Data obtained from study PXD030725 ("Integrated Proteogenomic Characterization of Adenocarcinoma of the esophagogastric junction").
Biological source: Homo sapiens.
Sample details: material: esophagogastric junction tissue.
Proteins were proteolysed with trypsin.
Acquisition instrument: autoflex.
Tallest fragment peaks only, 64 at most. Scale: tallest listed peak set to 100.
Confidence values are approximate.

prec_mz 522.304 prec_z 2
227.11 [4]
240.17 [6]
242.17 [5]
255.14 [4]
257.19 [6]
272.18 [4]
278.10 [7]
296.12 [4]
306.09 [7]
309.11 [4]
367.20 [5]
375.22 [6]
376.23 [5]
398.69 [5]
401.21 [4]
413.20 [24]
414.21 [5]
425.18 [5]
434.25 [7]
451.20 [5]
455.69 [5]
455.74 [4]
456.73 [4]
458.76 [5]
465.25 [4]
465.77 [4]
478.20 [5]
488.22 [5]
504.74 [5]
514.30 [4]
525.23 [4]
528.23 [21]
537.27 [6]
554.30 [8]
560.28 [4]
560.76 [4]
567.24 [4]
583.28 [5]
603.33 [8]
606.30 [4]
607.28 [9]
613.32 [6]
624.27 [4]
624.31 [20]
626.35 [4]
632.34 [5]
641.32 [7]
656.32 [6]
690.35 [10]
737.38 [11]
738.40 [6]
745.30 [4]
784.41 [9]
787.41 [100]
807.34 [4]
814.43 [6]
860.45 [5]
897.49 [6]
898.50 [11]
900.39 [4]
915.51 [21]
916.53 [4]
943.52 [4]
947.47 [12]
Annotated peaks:
375.22  y3
603.33  y5
787.41  y7
915.51  y8
257.19  b2
784.41  b7
897.49  b8
413.20  PSLD internal
528.23  PSLDD internal
Top hit: KKPSLDDLK - very strong
Chemical formula: C46H82N12O15
Monoisotopic mass: 1042.6023 Da
Explained intensity: 39%
Bond coverage: 6 of 8
Source protein: Probable E3 ubiquitin-protein ligase HERC4 (HERC4, Q5GLZ8)
Position in protein: 827-835
Measured neutral mass: 1042.593 Da